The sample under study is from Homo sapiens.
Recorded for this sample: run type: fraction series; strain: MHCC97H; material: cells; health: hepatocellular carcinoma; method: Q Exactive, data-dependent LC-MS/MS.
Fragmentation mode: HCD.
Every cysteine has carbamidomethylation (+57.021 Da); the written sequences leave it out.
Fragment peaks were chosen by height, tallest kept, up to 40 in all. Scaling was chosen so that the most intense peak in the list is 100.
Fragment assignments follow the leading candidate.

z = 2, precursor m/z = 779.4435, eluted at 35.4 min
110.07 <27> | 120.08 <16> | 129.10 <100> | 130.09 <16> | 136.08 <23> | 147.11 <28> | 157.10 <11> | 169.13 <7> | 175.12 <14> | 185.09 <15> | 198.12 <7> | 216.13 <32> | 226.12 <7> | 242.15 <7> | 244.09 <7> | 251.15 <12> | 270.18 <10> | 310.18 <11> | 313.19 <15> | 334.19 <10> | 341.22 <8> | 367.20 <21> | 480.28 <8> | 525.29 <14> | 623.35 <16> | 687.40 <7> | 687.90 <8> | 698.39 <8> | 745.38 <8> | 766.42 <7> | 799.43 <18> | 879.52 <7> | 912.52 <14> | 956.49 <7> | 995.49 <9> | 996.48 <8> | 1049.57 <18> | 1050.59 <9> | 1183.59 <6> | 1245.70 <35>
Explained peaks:
147.11: y1
310.18: y2
367.20: y3
480.28: y4
698.39: y6
799.43: y7
912.52: y8
1049.57: y9
525.29: y9²⁺
1245.70: y11
623.35: y11²⁺
687.40: y12²⁺
185.09: b2
313.19: b3
129.10: y1-H2O
130.09: y1-NH3
157.10: a2
198.12: int SK-H2O
216.13: int SK
251.15: int HL
334.19: int PVH
110.07: Imm-H
120.08: Imm-F
136.08: Imm-Y
687.90: y12²⁺+i
Proposed sequence: PSKPVHLTAFLGYK
Reliability: 0.99
Mods: none
Mass error: +0.6 ppm
Explained intensity: 80%